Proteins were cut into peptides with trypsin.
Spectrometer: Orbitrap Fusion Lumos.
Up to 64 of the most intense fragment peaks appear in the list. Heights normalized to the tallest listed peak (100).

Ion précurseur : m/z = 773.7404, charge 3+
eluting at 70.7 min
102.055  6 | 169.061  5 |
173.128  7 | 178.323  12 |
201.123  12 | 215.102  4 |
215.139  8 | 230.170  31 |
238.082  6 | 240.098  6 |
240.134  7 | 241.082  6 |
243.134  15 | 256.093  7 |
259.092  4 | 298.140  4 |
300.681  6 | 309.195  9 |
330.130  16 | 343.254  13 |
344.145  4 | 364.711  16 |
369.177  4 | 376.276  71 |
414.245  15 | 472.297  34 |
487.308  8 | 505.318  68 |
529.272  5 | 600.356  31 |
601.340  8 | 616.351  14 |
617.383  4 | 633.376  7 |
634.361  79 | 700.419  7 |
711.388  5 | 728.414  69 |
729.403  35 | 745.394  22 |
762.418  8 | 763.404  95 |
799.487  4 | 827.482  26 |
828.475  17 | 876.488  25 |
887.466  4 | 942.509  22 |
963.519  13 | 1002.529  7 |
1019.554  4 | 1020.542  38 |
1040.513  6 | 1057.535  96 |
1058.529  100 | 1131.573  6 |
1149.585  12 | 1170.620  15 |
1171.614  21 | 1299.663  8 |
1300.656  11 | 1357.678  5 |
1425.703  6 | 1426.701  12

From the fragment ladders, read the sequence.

Precursor m/z = 773.7404, charge = 3+, neutral mass = 2318.199 Da.

y series | from C-terminus | start H2O + H+ (19.018):
y1 376.276: +357.258 = K(+229.16)
y2 505.318: +129.042 = E
y3 634.361: +129.043 = tentatively E
y4 763.404: +129.043 = E
y5 876.488: +113.084 = L/I
y6 963.519: +87.031 = S
y7 1020.542: +57.023 = G
y8 1149.585: +129.043 = E
Final y -> MH+: 1169.62 = an unresolved gap

From a start of one proton (1.007), the b ions read from the N-terminal end:
b1 343.254: +342.247 = L/I with the terminal +229.16
b2 472.297: +129.043 = E
b3 600.356: +128.059 = Q
b4 728.414: +128.058 = Q
b5 827.482: +99.068 = V
b6 942.509: +115.027 = D
b7 1057.535: +115.026 = D
b8 1170.620: +113.085 = L/I
b9 1299.663: +129.043 = E

So far the sequence reads (+229.16)-LEQQVDDLEGSLE[129.043 Da]EK(+229.16), with masses in place of the unread parts. I and L are not distinguished.

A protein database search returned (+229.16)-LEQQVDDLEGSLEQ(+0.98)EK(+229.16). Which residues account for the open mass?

129.043 = Q(+0.98) (calculated 129.043)
Calculated mass 2318.189 Da; observed 2318.199 Da.

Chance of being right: 99%
Peak assignments: immonium E at 102.055, int. SL-CO at 173.128, int. SL at 201.123, int. VD at 215.102, int. LE-CO at 215.139, intact tag at 230.170, int. EQ(+0.98)-H2O at 241.082, int. LE at 243.134, int. EQ(+0.98) at 259.092, int. VDD at 330.130, b1 at 343.254, int. DDL at 344.145, y1 at 376.276, b2 at 472.297, y2-H2O at 487.308, y2 at 505.318, b3 at 600.356, y3-H2O at 616.351, y3 at 634.361, a4 at 700.419, b4-NH3 at 711.388, b4 at 728.414, y4-H2O at 745.394, y4 at 763.404, a5 at 799.487, b5 at 827.482, y5 at 876.488, b6 at 942.509, y6 at 963.519, y7-H2O at 1002.529, y7 at 1020.542, b7-NH3 at 1040.513, b7 at 1057.535, y8-H2O at 1131.573, y8 at 1149.585, b8 at 1170.620, b8 isotope at 1171.614, b9 at 1299.663, b9 isotope at 1300.656, b11-H2O at 1425.703, b11-NH3 at 1426.701